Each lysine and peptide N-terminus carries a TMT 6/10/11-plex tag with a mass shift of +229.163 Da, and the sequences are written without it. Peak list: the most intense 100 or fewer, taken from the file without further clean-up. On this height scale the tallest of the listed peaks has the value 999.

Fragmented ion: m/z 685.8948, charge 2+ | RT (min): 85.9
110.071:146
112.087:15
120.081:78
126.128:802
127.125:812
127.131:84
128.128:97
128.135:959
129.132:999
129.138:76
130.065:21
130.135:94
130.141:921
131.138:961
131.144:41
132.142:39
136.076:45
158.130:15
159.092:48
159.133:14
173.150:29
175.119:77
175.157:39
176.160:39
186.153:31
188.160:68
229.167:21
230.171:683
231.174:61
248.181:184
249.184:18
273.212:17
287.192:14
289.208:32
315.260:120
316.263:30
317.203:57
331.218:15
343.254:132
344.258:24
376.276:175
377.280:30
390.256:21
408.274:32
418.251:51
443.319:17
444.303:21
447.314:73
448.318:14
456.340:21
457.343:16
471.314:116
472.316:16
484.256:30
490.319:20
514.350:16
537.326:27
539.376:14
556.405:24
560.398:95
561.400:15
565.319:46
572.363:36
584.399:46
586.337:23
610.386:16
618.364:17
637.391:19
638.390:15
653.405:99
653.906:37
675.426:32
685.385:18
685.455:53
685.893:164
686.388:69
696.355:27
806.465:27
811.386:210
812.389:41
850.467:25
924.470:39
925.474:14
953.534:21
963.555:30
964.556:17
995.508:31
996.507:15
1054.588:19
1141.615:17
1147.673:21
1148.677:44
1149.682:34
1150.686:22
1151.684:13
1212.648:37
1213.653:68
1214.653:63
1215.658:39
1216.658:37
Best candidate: STFMDLAK
P(correct): 0.99
Mods: only the fixed ones
Formula: C56[13C]8H105N11[15N]2O17S
Calculated mass: 1369.7681 Da
Mass error: +5.1 ppm
Matched intensity: 77%
Bond coverage: 7 of 7
Protein's organism: Homo sapiens
Order taken from the database: none
Marked peaks:
129.132: reporter ion
131.138: reporter ion
128.135: reporter ion
130.141: reporter ion
127.125: reporter ion
126.128: reporter ion
230.171: intact tag
811.386: b5
376.276: y1
685.893: precursor++
128.128: reporter ion
560.398: y3
130.135: reporter ion
127.131: reporter ion
120.081: imm(F)
129.138: reporter ion
447.314: y2
686.388: precursor++ 13C
231.174: intact tag 13C
317.203: b1
418.251: b2
565.319: b3
812.389: b5 13C
131.144: reporter ion
924.470: b6
132.142: reporter ion 13C
289.208: a1
675.426: y4
995.508: b7
377.280: y1 13C
537.326: a3
696.355: b4
806.465: y5
390.256: a2
953.534: y6
1054.588: y7
561.400: y3 13C
996.507: b7 13C
925.474: b6 13C
448.318: y2 13C

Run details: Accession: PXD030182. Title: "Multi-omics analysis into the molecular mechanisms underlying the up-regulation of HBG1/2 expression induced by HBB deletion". Material from Homo sapiens was analysed. Recorded for this sample: strain: HUDEP2; material: cells; mixed conditions: wild type and HBB knockout. Digestion: trypsin. The fragmentation method was HCD, and the measurements were made on LTQ Orbitrap.